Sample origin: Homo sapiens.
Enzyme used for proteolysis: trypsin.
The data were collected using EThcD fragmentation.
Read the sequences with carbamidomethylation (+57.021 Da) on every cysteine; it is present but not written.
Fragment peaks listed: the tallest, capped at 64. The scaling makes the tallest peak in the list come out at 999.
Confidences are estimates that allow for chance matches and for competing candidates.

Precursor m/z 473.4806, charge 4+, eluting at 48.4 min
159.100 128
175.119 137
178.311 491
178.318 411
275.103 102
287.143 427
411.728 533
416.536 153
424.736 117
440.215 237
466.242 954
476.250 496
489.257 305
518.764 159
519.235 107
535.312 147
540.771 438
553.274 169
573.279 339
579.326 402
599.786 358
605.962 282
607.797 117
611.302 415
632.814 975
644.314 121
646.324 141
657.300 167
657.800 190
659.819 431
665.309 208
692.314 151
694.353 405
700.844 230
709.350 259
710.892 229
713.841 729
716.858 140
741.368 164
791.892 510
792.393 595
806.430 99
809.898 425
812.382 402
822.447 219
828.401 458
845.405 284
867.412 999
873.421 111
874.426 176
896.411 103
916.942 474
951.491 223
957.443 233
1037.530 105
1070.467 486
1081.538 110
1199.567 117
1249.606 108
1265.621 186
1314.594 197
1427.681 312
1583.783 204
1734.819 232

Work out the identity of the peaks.
867.412 (c14^2) | 632.814 (c10^2) | 466.242 (c3) | 713.841 (z12^2) | 792.393 (z13^2+i) | 411.728 (c6^2) | 791.892 (z13^2) | 476.250 (c7^2) | 1070.467 (z9) | 828.401 (y7) | 540.771 (c8^2) | 659.819 (b11^2) | 287.143 (y4^2) | 809.898 (c13^2) | 694.353 (c5) | 812.382 (z7) | 579.326 (c4) | 599.786 (z10^2) | 573.279 (y4) | 1427.681 (z12+H) | 440.215 (b11^3) | 957.443 (y8) | 951.491 (c7) | 822.447 (c6) | 665.309 (y11^2) | 1583.783 (z13+H) | 1314.594 (z11+H) | 657.800 (z11^2+i) | 657.300 (z11^2) | 741.368 (y6) | 416.536 (b10^3) | 716.858 (c12^2) | 175.119 (y1) | 159.100 (z1) | 644.314 (y5) | 607.797 (y10^2) | 1199.567 (z10+H) | 873.421 (z14^2) | 275.103 (b2-H2O)

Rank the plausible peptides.
EYRLDKEESPAPWDR, confident

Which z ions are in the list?
z1, z7, z9, z10, z11, z12, z13 and z14.

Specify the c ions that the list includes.
c3, c4, c5, c6, c7, c8, c10, c12, c13 and c14.